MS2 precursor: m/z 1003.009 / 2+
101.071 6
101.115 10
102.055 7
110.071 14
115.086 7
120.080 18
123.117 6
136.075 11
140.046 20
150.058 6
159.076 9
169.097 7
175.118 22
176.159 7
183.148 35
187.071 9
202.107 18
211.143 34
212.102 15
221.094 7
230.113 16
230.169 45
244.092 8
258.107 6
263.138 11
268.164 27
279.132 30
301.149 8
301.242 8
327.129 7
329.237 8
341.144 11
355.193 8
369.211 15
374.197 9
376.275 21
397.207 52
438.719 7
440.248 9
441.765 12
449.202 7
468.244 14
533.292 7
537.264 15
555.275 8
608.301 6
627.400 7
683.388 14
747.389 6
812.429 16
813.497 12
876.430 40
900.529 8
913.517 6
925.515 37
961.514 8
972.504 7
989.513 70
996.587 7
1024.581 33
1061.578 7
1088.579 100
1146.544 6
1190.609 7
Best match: [+229.1629]-VGM[+15.9949]VDEIVPLGEASAAAM
Assignment confidence: more likely than not, 80%
Observed mass: 2004.003 Da
Annotation: imm E at 102.055, y1 at 150.058, int ASA-H2O at 212.102, y2 at 221.094, int ASA at 230.113, intact tag at 230.169, int GEA at 258.107, int PLG at 268.164, int ASAA at 301.149, a1 at 301.242, b1 at 329.237, int PLGE at 397.207, int PLGEA at 468.244, b3 at 533.292, int PLGEAS at 555.275, b5-CH4SO at 683.388, b5 at 747.389, b6-CH4SO at 812.429, b6 at 876.430, b7-CH4SO at 925.515, a7 at 961.514, b7 at 989.513, b8-CH4SO at 1024.581, b8 at 1088.579

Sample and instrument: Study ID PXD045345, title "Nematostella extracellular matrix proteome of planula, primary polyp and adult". The sample is from Nematostella vectensis. Conditions of this sample: material: decellularized mesoglea (extracellular matrix). Cleavage enzyme: trypsin. Source instrument: Q Exactive.